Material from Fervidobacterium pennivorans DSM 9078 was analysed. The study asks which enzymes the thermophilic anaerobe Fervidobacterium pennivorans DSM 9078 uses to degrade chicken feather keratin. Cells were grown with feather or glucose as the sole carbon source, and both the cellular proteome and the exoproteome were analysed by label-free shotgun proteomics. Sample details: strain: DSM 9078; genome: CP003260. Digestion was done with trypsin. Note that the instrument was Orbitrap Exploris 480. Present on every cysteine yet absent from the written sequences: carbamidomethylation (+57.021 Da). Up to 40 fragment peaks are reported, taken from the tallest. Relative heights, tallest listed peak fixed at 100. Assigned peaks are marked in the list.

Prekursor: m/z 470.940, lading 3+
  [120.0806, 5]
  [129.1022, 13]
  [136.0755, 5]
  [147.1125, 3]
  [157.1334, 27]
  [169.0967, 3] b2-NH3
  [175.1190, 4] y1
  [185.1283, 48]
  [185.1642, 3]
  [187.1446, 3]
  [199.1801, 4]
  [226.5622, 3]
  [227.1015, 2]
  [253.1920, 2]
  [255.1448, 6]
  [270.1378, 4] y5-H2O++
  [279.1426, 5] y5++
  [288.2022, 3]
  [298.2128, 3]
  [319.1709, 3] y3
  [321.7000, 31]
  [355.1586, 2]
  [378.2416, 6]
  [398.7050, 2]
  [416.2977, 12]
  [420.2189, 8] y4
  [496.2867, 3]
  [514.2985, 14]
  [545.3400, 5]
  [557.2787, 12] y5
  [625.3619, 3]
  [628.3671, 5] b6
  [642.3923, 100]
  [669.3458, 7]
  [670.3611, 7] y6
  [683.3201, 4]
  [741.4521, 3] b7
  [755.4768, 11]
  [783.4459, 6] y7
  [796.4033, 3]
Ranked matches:
  KGDITILIHTGSR: 99%
Chemical formula: C61H107N19O19
Calculated monoisotopic mass: 1409.7991 Da
Matched intensity: 15%
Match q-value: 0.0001
From protein: tRNA-splicing ligase RtcB (rtcB, H9UAR5)
Order taken from the database: K1-I6, G11-S12
Probable co-eluting peptide: ALIPEIRK [z=2] - y1 147.1125, b2 185.1283, b3 298.2128, y3 416.2977, y4 545.3400, y5 642.3923, y6 755.4768